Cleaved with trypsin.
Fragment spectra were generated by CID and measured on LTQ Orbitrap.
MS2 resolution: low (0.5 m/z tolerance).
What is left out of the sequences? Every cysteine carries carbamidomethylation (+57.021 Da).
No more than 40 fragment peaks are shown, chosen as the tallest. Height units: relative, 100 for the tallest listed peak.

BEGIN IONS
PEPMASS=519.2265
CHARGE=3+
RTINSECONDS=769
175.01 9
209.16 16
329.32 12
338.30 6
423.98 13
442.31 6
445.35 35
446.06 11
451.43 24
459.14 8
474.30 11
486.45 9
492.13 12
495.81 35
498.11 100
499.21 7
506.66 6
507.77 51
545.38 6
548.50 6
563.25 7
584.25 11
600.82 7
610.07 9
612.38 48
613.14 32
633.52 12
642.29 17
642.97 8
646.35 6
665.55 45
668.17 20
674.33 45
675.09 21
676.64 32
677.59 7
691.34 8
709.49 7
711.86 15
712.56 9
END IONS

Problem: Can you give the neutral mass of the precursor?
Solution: Neutral mass: 1554.658 Da; formula: (m/z − 1.00728) × 3.

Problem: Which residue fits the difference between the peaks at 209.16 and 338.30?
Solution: The gap is 129.14, which matches glutamate (E), residue mass 129.04.

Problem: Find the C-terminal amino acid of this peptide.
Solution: It is arginine (R).

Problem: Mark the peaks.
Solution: 175.01 y1, 563.25 y4, 610.07 y9(2+), 674.33 y10(2+), 495.81 y11(3+), 209.16 b2, 338.30 b3, 709.49 b6, 423.98 b7(2+), 600.82 y9-H2O(2+)

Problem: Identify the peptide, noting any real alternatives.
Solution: {"AHEELEHM[+15.9949]CLDR": 0.99}

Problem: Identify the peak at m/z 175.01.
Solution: The ion y1 accounts for m/z 175.01: the last residue (R), charge 1+.

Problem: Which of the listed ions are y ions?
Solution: y1, y4, y9, y10 and y11.